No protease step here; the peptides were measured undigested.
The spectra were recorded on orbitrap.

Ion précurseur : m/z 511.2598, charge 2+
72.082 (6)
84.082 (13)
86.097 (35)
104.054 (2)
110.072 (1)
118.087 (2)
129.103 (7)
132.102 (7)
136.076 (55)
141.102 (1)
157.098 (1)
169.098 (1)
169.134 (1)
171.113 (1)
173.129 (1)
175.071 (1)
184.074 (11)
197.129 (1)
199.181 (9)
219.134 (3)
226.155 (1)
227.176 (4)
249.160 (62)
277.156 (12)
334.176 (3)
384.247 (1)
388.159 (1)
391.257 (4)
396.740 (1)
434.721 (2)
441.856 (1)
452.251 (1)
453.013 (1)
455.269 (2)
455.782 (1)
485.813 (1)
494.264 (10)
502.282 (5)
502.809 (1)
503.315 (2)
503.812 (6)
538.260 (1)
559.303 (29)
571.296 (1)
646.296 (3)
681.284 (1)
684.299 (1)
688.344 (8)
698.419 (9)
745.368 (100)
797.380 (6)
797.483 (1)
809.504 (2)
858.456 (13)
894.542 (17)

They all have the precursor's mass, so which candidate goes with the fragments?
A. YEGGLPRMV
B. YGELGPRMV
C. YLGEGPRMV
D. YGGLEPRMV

Which one? C, YLGEGPRMV.

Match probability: 0.99
Assignments: {"72.082": "imm. V", "86.097": "imm. L/I", "104.054": "imm. M", "118.087": "y1", "136.076": "imm. Y", "171.113": "internal LG", "249.160": "a2", "277.156": "b2", "334.176": "b3", "502.282": "y4", "559.303": "y5", "688.344": "y6", "745.368": "y7", "858.456": "y8"}